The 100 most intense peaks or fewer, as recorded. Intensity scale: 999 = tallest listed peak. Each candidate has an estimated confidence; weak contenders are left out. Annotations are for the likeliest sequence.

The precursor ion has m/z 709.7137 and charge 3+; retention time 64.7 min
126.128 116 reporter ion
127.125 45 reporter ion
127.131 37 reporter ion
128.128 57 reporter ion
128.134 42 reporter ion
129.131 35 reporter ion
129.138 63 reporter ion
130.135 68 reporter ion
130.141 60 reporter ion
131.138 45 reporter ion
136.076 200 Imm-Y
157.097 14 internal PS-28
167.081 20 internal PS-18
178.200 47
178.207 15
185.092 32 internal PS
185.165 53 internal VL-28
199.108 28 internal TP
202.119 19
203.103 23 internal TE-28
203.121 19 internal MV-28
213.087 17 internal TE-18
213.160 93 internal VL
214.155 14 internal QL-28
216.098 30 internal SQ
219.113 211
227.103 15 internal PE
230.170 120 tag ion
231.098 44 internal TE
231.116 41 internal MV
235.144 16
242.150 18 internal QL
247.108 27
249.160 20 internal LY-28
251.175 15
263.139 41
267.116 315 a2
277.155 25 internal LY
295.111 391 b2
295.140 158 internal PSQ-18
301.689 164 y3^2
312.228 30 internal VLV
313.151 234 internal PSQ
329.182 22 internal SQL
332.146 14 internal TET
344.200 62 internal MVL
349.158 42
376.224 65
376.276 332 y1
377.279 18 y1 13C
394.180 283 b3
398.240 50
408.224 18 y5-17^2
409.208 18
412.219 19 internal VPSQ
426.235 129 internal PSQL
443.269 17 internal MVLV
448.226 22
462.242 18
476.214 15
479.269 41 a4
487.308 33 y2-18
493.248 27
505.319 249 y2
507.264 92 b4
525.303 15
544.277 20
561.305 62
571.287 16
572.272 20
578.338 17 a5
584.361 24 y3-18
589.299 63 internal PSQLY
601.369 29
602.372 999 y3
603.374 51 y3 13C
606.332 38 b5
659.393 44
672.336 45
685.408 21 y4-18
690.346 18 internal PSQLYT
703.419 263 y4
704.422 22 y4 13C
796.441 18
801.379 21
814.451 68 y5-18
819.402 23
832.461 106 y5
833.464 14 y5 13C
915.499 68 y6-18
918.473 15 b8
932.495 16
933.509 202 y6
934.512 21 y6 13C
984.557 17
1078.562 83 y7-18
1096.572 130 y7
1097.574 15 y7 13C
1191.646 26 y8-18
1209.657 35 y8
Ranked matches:
- YMVLVPSQLYTETPEK[TMT6plex], confident, 99%
Mods: a TMT 6/10/11-plex tag on K16
Backbone bonds with an ion: 12 of 15
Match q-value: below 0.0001
Precursor neutral mass: 2126.119 Da
Order taken from the database: Y1-M2, P6-Q8

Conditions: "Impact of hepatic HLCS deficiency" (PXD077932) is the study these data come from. Species sampled: Mus musculus. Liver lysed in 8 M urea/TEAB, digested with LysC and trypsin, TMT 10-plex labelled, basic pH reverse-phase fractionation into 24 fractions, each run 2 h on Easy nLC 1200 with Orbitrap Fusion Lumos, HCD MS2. The sample: run type: fraction series; material: liver; genotype: Hlcs floxed; time: 24 h fasted; tmt mix: eGFP-injected control and iCre-injected Hlcs liver knockout; fraction: 3. For digestion, trypsin was used. Peptides were fragmented with HCD and the spectra were recorded on Orbitrap Fusion Lumos.